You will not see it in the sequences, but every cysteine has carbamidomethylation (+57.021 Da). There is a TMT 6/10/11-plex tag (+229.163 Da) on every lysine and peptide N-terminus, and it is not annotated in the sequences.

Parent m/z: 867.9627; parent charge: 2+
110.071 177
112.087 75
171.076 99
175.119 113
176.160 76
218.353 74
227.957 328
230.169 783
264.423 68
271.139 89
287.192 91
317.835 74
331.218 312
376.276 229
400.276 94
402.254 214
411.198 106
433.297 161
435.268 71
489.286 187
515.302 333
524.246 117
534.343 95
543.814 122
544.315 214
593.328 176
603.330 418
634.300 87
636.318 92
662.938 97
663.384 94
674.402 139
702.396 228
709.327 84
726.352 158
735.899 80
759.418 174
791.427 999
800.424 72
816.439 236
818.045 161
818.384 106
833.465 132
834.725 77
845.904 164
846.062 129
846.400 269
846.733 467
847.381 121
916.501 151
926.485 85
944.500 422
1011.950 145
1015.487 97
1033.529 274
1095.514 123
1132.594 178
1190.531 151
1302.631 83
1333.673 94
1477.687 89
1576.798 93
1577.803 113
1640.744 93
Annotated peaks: 376.276 is y1 +K; 433.297 is y2 +G; 593.328 is y3 +C; 791.427 is y5 +PT; 1033.529 is y8 +GGQ; 1132.594 is y9 +V; 1333.673 is y11 +SN; 331.218 is b1 +T; 402.254 is b2 +A; 489.286 is b3 +S; 603.330 is b4 +N; 702.396 is b5 +V; 759.418 is b6 +G; 816.439 is b7 +G; 944.500 is b8 +Q; 1302.631 is b11 +PTC; 926.485 is b8-H2O; 674.402 is a5; 916.501 is a8; 271.139 is internal NVG; 230.169 is tag ion
Rank 1: TASNVGGQPTCGK (99%)
PTMs: only the fixed ones; Molecular formula: C66[13C]8H125N19[15N]2O24S; Calculated mass: 1733.9136 Da; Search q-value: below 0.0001; Protein's organism: Drosophila melanogaster; Order not fixed by the main ion series: P9-T10

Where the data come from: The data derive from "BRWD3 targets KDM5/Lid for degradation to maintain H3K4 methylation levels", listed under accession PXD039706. Sample from Drosophila melanogaster. Sample details: material: embryos; time: 18-24 h after egg laying; extract: anti-HA immunoprecipitation; mixed conditions: BRWD3-HA IP and Oregon-R control IP, 3 replicates each. Enzyme used for proteolysis: trypsin. Note that the data were acquired on Orbitrap Fusion with HCD fragmentation.